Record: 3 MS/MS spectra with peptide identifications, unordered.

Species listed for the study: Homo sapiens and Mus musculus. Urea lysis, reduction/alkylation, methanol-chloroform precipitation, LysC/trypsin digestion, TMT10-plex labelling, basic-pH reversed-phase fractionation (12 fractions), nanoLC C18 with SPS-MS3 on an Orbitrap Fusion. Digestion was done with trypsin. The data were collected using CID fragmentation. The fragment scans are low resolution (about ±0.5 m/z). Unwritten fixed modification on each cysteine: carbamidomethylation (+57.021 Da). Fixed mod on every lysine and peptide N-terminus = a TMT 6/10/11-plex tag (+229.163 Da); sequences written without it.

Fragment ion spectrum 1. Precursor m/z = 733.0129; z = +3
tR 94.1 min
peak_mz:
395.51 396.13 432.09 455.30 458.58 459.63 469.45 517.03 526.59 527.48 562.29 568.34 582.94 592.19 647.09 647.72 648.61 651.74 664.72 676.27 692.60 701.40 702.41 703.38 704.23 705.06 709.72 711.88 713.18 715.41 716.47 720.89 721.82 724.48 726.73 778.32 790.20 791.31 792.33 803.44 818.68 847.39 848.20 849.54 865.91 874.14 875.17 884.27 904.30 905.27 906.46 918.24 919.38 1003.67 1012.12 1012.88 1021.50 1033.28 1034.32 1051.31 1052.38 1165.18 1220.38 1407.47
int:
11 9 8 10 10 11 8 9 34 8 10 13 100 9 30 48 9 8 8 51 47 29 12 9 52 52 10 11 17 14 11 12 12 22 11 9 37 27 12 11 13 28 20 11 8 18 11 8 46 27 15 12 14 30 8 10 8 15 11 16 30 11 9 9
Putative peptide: AGSCSDMLLEGGPTCASVR
Estimated confidence: 90%
Close rivals: none in contention
Calculated monoisotopic mass: 2196.0176 Da; Taxon: Mus musculus
Matched peaks: 432.09 is y4, 517.03 is y10^2, 582.94 is b9^2, 592.19 is y5, 647.72 is b10^2, 676.27 is b11^2 or y6-17, 704.23 is b12^2, 790.20 is y7, 803.44 is b14^2, 847.39 is y8, 904.30 is y9, 905.27 is y9 isotope, 1012.12 is b18^2, 1033.28 is y10 or b8-18, 1051.31 is b8, 1407.47 is b12

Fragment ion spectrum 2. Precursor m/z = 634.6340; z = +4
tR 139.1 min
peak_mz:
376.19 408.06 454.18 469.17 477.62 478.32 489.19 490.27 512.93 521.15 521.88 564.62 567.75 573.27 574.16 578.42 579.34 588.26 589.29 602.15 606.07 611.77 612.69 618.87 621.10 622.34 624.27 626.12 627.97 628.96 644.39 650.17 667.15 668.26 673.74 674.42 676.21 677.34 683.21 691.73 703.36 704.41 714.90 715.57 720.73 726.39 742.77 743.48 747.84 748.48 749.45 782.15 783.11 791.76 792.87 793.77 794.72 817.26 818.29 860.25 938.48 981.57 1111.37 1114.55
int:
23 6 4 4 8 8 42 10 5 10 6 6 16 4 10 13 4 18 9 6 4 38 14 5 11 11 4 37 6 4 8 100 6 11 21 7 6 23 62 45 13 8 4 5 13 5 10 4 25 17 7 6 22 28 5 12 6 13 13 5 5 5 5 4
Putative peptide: DIKPENLLISHNDVLK
Estimated confidence: 99%
Close rivals: none in contention
Calculated monoisotopic mass: 2534.5041 Da
Matched peaks: 376.19 is y1, 477.62 is y6^2, 489.19 is y2, 490.27 is y2 isotope, 521.15 is b5^2 or y7^2, 578.42 is b6^2, 588.26 is y3, 589.29 is y3 isotope, 611.77 is b12^3, 650.17 is b13^3, 683.21 is b14^3, 691.73 is b8^2, 703.36 is y4, 720.73 is b15^3, 747.84 is y11^2 or b9^2, 791.76 is b10^2, 817.26 is y5

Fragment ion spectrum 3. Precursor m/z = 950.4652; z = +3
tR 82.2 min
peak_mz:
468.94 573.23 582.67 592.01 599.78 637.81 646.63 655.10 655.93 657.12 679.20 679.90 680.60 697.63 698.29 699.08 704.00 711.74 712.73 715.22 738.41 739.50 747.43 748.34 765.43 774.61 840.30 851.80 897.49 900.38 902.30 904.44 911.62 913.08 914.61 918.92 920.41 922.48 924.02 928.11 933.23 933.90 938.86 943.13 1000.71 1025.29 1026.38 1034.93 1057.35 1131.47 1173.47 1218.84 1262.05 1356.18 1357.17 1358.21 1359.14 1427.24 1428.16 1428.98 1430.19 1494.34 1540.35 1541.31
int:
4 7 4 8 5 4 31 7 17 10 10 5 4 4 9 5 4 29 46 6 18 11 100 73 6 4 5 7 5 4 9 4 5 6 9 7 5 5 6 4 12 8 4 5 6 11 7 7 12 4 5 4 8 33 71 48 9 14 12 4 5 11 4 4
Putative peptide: EELHPTASSQLAPSFSSSSSSSSGPR
Estimated confidence: 90%
Close rivals: none in contention
Calculated monoisotopic mass: 2848.3678 Da; Taxon: Mus musculus
Matched peaks: 655.10 is b10^2, 679.20 is y14^2, 711.74 is b11^2, 738.41 is b4 or b12-18^2, 747.43 is b12^2, 1025.29 is y11, 1026.38 is y11 isotope, 1356.18 is y14, 1427.24 is y15, 1428.16 is y15 isotope, 1540.35 is y16, 1541.31 is y16 isotope